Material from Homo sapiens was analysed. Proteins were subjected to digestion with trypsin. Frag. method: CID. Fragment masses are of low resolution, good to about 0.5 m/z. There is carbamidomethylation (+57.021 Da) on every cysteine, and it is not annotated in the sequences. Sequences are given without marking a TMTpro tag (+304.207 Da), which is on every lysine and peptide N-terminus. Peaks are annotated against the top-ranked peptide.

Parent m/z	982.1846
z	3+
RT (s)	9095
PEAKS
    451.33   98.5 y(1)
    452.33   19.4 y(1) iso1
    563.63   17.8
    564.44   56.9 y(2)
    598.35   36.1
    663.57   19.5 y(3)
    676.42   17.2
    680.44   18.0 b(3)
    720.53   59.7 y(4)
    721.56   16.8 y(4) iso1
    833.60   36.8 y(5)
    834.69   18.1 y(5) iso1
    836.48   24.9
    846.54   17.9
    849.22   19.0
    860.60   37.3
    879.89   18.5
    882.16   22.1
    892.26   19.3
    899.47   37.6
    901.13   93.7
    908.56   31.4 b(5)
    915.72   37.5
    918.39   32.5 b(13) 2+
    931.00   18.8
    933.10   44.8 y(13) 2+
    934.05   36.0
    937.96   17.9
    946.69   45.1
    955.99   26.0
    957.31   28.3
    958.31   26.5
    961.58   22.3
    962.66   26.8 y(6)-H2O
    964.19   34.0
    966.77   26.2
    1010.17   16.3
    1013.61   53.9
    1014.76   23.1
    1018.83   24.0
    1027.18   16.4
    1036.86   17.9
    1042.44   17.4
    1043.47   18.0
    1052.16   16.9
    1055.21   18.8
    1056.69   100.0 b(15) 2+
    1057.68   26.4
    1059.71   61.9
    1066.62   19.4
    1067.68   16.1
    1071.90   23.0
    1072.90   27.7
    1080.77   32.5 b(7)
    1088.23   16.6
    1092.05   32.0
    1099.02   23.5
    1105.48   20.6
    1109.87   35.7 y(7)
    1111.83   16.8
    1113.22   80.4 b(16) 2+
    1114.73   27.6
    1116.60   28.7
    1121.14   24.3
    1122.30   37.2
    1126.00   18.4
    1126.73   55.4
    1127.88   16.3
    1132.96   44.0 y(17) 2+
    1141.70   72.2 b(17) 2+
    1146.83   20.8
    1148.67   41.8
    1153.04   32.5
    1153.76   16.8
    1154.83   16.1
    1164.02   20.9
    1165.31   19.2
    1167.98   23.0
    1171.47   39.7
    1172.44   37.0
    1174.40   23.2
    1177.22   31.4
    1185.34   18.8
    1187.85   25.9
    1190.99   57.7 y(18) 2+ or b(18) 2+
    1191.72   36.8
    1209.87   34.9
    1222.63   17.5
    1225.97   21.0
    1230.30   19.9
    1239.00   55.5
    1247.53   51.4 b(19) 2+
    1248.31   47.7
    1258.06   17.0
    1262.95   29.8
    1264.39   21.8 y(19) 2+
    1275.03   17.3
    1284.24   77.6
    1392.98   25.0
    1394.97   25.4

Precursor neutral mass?
The value is 2943.532 Da, the product of (m/z − 1.00728) and 3.

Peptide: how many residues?
The peptide is 20 residues long.

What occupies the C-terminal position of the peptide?
It is lysine (K).

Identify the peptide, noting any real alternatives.
IFDLDGDECLSHEEFLGVLK
Chance of being right: 99%

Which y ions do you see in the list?
y1, y2, y3, y4, y5, y7, y13, y17 and y19.

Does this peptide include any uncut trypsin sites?
Missed sites: 0.